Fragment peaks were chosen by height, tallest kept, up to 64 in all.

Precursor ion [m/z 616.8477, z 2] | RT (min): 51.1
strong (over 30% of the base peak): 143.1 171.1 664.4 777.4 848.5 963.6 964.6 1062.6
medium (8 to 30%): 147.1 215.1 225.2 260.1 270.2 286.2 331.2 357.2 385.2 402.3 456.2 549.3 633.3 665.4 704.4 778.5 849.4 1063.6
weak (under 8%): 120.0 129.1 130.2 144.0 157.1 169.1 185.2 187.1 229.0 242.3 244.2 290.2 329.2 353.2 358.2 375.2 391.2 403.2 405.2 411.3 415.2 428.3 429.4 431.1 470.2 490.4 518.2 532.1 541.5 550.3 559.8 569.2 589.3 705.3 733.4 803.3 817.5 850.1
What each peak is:
m/z 147.1: y1 +K
m/z 260.1: y2 +L
m/z 331.2: y3 +A
m/z 402.3: y4 +A
m/z 549.3: y5 +F
m/z 664.4: y6 +D
m/z 777.4: y7 +L
m/z 848.5: y8 +A
m/z 963.6: y9 +D
m/z 1062.6: y10 +V
m/z 171.1: b2 +GL
m/z 270.2: b3 +V
m/z 385.2: b4 +D
m/z 456.2: b5 +A
m/z 569.2: b6 +L
m/z 129.1: y1-H2O
m/z 130.2: y1-NH3
m/z 143.1: a2
m/z 357.2: a4
m/z 428.3: a5
m/z 120.0: imm(F)
m/z 403.2: y4 isotope
m/z 550.3: y5 isotope
m/z 665.4: y6 isotope
m/z 778.5: y7 isotope
m/z 849.4: y8 isotope
m/z 964.6: y9 isotope
m/z 1063.6: y10 isotope
Plausible peptides:
- GLVDALDFAALK, almost certain, 99%
Chemical formula: C57H93N13O17
Monoisotopic mass: 1231.6812 Da
Error: -0.3 ppm
Backbone bonds with an ion: 10 of 11
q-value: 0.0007
Taxon: Ruminiclostridium cellulolyticum
Peptide ends: one end was not made by the enzyme
Order taken from the database: G1-L2

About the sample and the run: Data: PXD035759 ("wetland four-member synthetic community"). Recorded for this sample: organism: Ruminiclostridium cellulolyticum + Desulfovibrio vulgaris + Methanospirillum hungatei + Methanosaeta concilii; strain: H10 + Hildenborough + JF-1 + GP6; material: cells (quad-culture cell pellet); medium: modified VM medium with 10 g/L cellulose. Protease used: trypsin. Measured on LTQ Orbitrap Elite (HCD). MS2 resolution: low (0.5 m/z tolerance).